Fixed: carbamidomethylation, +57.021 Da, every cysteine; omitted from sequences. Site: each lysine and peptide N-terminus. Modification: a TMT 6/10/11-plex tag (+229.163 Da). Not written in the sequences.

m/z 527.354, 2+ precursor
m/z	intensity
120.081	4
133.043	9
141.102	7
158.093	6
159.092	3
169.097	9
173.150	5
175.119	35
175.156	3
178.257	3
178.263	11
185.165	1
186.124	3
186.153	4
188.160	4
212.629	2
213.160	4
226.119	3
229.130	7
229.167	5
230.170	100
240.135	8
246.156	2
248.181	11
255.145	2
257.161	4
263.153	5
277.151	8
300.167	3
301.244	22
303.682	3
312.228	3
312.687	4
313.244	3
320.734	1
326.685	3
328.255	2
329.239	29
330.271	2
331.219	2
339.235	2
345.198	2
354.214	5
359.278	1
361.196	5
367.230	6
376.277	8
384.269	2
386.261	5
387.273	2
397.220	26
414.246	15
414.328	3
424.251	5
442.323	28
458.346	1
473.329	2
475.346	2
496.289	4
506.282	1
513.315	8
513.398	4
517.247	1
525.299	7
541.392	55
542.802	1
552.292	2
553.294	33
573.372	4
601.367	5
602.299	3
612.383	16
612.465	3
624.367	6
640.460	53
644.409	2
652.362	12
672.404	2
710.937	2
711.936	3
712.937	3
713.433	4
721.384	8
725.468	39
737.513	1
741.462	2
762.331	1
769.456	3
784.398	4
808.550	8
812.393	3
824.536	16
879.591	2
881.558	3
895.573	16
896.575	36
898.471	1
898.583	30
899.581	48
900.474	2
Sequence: VIVVPAAR - secure
Modified residues: only the fixed ones | Theoretical neutral mass: 1052.6909 Da | Intensity explained: 55% | Neutral mass: 1052.693 Da | Residues the ladder does not order: none
Peaks accounted for:
m/z 141.102: int. PA-CO
m/z 158.093: y1-NH3
m/z 169.097: int. PA
m/z 175.119: y1
m/z 185.165: int. IV-CO
m/z 213.160: int. IV
m/z 229.130: y2-NH3
m/z 230.170: tag ion
m/z 240.135: int. PAA
m/z 246.156: y2
m/z 257.161: y5++
m/z 300.167: y3-NH3
m/z 301.244: a1
m/z 312.228: int. IVV
m/z 329.239: b1
m/z 397.220: y4-NH3
m/z 414.246: y4
m/z 414.328: a2
m/z 442.323: b2
m/z 496.289: y5-NH3
m/z 513.315: y5
m/z 513.398: a3
m/z 541.392: b3
m/z 612.383: y6
m/z 612.465: a4
m/z 640.460: b4
m/z 725.468: y7
m/z 737.513: b5
m/z 808.550: b6
m/z 879.591: b7

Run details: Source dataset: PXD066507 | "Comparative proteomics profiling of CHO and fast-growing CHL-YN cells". Organism: Cricetulus griseus. The digest was prepared with trypsin. Run on Orbitrap Fusion Lumos, fragmented with HCD.